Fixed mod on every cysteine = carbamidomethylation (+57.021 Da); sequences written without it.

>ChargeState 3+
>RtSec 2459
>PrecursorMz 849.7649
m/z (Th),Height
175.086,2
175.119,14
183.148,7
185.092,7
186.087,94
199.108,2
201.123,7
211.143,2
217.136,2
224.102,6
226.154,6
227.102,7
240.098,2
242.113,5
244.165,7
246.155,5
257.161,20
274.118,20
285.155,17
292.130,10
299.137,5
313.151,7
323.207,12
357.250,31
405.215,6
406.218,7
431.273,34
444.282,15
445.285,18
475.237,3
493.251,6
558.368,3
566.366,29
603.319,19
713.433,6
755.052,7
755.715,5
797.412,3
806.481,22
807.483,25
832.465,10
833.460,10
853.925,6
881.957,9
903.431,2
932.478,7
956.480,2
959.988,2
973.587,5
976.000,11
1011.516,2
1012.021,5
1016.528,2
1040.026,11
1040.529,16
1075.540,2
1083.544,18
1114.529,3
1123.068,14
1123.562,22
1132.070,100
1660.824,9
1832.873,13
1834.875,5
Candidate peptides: {"(carb)-AAVPSGASTGIYEALELRDGDKQR": "99%"}
Mods: carbamylation on the N-terminus; Molecular formula: C107H175N33O39; Precursor mass error: +0.1 ppm; Share of listed intensity explained: 56%; Species: Homo sapiens; Measured neutral mass: 2546.273 Da; Order taken from the database: A1-A2, G10-D19, G20-D21
Fragment matches:
* 175.119 = y1 +R
* 431.273 = y3 +KQ
* 603.319 = y5 +GD
* 881.957 = y15^2
* 932.478 = y16^2 +T
* 976.000 = y17^2 +S
* 1011.516 = y18^2 +A
* 1040.026 = y19^2 +G
* 1083.544 = y20^2 +S
* 1132.070 = y21^2 +P
* 755.052 = y21^3
* 186.087 = b2 +(carb)-AA
* 285.155 = b3 +V
* 1123.068 = b22^2
* 1123.562 = y21-NH3^2
* 257.161 = a3
* 185.092 = PS internal
* 224.102 = PSG-H2O internal
* 242.113 = PSG internal
* 313.151 = PSGA internal
* 1012.021 = y18^2 iso1
* 1040.529 = y19^2 iso1

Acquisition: Taxon: Homo sapiens. The sample: material: lung tissue; clinical group: lung squamous cell carcinoma tumor; method: label-free LC-MS/MS, Q Exactive, basic reversed-phase fractionation; fraction: bRPLC fraction 06. The protein sample was treated with trypsin for digestion. Ions fragmented via HCD.